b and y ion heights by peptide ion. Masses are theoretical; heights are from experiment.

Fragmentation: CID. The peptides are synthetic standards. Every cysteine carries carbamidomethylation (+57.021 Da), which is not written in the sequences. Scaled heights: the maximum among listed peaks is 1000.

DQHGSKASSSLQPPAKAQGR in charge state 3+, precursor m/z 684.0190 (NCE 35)
(216.122,2) y(4)²⁺,
(219.590,1) b(4)²⁺,
(232.140,16) y(2),
(244.093,23) b(2),
(263.106,6) b(5)²⁺,
(280.169,6) y(5)²⁺,
(315.688,17) y(6)²⁺,
(327.154,7) b(6)²⁺,
(360.199,19) y(3),
(362.672,6) b(7)²⁺,
(364.214,105) y(7)²⁺,
(381.152,46) b(3),
(406.188,6) b(8)²⁺,
(412.741,756) y(8)²⁺,
(431.236,89) y(4),
(438.173,18) b(4),
(476.770,18) y(9)²⁺,
(493.220,17) b(10)²⁺,
(525.205,52) b(5),
(533.312,32) y(10)²⁺,
(549.762,71) b(11)²⁺,
(559.331,69) y(5),
(613.792,286) b(12)²⁺,
(620.344,80) y(12)²⁺,
(630.368,94) y(6),
(653.300,133) b(6),
(662.318,604) b(13)²⁺,
(663.860,487) y(13)²⁺,
(699.378,101) y(14)²⁺,
(710.844,29) b(14)²⁺,
(724.337,43) b(7),
(727.421,298) y(7),
(746.363,37) b(15)²⁺,
(763.426,62) y(15)²⁺,
(806.942,63) y(16)²⁺,
(811.369,153) b(8),
(824.474,1000) y(8),
(835.453,455) y(17)²⁺,
(845.929,35) b(17)²⁺,
(898.401,23) b(9),
(903.982,130) y(18)²⁺,
(909.958,24) b(18)²⁺,
(938.469,72) b(19)²⁺,
(952.532,75) y(9),
(985.433,16) b(10),
(1065.616,10) y(10),
(1098.517,51) b(11),
(1152.648,4) y(11),
(1226.576,201) b(12),
(1239.680,1) y(12),
(1323.629,2) b(13),
(1326.712,3) y(13),
(1397.750,1) y(14),
(1491.719,2) b(15)

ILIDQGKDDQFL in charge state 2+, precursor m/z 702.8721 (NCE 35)
(227.175,184) b(2),
(279.170,202) y(2),
(340.259,121) b(3),
(383.193,4) y(6)²⁺,
(407.229,34) y(3),
(411.703,7) y(7)²⁺,
(442.248,34) b(8)²⁺,
(455.286,184) b(4),
(499.761,7) b(9)²⁺,
(522.256,27) y(4),
(533.246,9) y(9)²⁺,
(563.791,252) b(10)²⁺,
(583.345,175) b(5),
(589.788,305) y(10)²⁺,
(637.283,1000) y(5),
(637.325,1000) b(11)²⁺,
(640.366,54) b(6),
(646.330,117) y(11)²⁺,
(765.378,40) y(6),
(768.461,67) b(7),
(822.399,305) y(7),
(883.488,62) b(8),
(950.458,153) y(8),
(998.515,74) b(9),
(1065.485,360) y(9),
(1126.574,506) b(10),
(1178.569,260) y(10),
(1273.642,35) b(11),
(1291.653,8) y(11)

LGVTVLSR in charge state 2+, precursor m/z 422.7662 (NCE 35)
(171.113,113) b(2),
(175.119,41) y(1),
(237.655,7) y(4)²⁺,
(262.151,212) y(2),
(270.181,226) b(3),
(288.179,8) y(5)²⁺,
(337.713,229) y(6)²⁺,
(366.224,4) y(7)²⁺,
(371.229,154) b(4),
(375.235,623) y(3),
(470.297,213) b(5),
(474.303,411) y(4),
(575.351,1000) y(5),
(583.381,88) b(6),
(670.413,18) b(7),
(674.420,243) y(6),
(731.441,183) y(7)